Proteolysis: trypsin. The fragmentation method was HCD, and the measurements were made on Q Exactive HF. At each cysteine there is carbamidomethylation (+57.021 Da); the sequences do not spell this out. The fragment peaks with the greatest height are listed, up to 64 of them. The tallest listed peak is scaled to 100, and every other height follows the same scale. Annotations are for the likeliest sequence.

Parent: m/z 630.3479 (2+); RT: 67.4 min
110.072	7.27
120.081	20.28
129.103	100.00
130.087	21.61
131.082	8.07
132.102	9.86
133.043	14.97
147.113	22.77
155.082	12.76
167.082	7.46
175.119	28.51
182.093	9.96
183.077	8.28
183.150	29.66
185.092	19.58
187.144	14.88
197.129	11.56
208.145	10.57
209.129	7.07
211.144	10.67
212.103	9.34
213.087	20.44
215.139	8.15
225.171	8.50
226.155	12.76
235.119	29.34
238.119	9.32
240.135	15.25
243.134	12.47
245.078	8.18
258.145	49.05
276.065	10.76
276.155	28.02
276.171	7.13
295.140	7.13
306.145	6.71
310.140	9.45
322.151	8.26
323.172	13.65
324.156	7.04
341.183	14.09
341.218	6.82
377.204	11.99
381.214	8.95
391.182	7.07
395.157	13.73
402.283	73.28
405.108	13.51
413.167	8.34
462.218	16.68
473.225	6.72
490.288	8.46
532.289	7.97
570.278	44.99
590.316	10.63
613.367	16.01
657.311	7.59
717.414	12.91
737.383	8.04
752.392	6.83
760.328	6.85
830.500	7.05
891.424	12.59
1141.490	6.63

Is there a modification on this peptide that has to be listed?
No reportable modification.

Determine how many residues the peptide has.
The peptide has 11 residues.

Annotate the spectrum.
y1-H2O at 129.103; y1-NH3 at 130.087; y1 at 147.113; b2-H2O at 182.093; b2-NH3 at 183.077; y2-H2O at 258.145; y2 at 276.155; y3 at 377.204; b4-NH3 at 413.167; y4 at 490.288; y6 at 717.414; b7-H2O at 752.392; y7 at 830.500

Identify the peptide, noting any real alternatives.
QAETLVQLTEK (99%)

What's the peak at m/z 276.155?
The signal at m/z 276.155 corresponds to y2, namely the last 2 residues (EK), charge 1+.

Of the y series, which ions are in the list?
y1, y2, y3, y4, y6 and y7.